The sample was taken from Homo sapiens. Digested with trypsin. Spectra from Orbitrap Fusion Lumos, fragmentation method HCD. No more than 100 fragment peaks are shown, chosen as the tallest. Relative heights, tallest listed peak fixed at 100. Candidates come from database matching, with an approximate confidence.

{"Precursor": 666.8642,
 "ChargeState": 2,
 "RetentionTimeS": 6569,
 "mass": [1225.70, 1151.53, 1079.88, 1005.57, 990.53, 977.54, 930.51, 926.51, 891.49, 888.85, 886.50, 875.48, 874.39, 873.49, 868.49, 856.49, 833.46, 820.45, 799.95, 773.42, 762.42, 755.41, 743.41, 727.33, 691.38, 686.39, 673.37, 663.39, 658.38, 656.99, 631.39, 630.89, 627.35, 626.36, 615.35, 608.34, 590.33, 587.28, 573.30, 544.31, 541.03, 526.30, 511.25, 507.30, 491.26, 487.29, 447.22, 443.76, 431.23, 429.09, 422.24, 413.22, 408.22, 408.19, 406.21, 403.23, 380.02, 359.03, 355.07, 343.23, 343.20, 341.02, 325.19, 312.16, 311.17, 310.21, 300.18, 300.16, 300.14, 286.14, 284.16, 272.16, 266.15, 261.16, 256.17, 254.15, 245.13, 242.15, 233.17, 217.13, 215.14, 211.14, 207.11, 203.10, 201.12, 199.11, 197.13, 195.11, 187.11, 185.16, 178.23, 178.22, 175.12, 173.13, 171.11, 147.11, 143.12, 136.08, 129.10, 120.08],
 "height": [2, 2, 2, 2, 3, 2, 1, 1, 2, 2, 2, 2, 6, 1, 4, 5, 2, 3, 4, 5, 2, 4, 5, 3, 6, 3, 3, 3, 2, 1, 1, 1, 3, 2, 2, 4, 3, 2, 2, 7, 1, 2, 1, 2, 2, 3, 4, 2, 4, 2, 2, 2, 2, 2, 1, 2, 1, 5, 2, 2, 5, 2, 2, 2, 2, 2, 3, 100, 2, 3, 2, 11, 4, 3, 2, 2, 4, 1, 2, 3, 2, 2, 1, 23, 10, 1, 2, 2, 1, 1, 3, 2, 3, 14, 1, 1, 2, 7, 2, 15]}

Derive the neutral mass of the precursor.
1331.714 Da, the result of (m/z minus 1.00728) times 2.

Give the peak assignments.
* 120.08 = immonium F
* 143.12 = internal-VA-CO
* 171.11 = internal-VA
* 173.13 = a2
* 187.11 = internal-SV
* 195.11 = internal-PP
* 201.12 = b2
* 203.10 = y2
* 217.13 = internal-FP-CO
* 233.17 = internal-FI-CO
* 242.15 = internal-VAA
* 245.13 = internal-FP
* 254.15 = b3-H2O
* 261.16 = internal-FI
* 266.15 = internal-PSV-H2O
* 272.16 = b3
* 284.16 = internal-PSV
* 300.16 = y3
* 325.19 = b4-H2O
* 343.20 = b4
* 422.24 = b5-H2O
* 431.23 = internal-PSVF
* 447.22 = y4
* 507.30 = internal-VFIF
* 544.31 = internal-PSVFI
* 608.34 = b7-H2O
* 626.36 = b7
* 691.38 = internal-PSVFIF
* 755.41 = b8-H2O
* 773.42 = b8
* 868.49 = b9-H2O
* 886.50 = b9
* 990.53 = y9

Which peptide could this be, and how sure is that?
TVAAPSVFIFPPS
Estimated confidence: firm

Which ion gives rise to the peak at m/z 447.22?
m/z 447.22 is y4: the last 4 residues (FPPS), charge 1+.